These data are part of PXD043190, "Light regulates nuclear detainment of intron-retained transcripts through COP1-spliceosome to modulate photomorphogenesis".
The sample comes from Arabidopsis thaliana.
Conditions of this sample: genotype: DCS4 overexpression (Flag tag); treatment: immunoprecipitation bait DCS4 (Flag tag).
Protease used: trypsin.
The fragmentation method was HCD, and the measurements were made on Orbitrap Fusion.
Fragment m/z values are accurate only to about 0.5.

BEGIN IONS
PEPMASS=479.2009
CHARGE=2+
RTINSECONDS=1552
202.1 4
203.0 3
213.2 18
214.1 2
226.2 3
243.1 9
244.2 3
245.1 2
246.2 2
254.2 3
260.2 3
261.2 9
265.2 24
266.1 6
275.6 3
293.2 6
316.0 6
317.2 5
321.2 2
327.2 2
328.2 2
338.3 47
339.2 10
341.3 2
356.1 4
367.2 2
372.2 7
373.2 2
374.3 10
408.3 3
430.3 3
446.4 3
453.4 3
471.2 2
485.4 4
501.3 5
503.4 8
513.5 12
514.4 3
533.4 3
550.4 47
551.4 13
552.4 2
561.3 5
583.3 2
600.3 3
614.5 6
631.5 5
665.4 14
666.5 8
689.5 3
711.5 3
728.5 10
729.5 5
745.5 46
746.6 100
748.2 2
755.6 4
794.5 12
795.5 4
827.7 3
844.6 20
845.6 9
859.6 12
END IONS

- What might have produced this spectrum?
  YEDPDYR (confidence 95%)

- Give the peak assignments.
  338.3  y2
550.4  y4
265.2  a2
665.4  y5
551.4  y4 13C
794.5  y6
666.5  y5 13C
293.2  b2
795.5  y6 13C
453.4  y3
533.4  y4-NH3
408.3  b3

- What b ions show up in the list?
  b2 and b3.

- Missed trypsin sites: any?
  The peptide contains none.

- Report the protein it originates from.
  RING-type E3 ubiquitin transferase (AT9943_LOCUS12894, A0A7G2ERR4), residues 79 to 85; it is shared, with other genes numbering 1.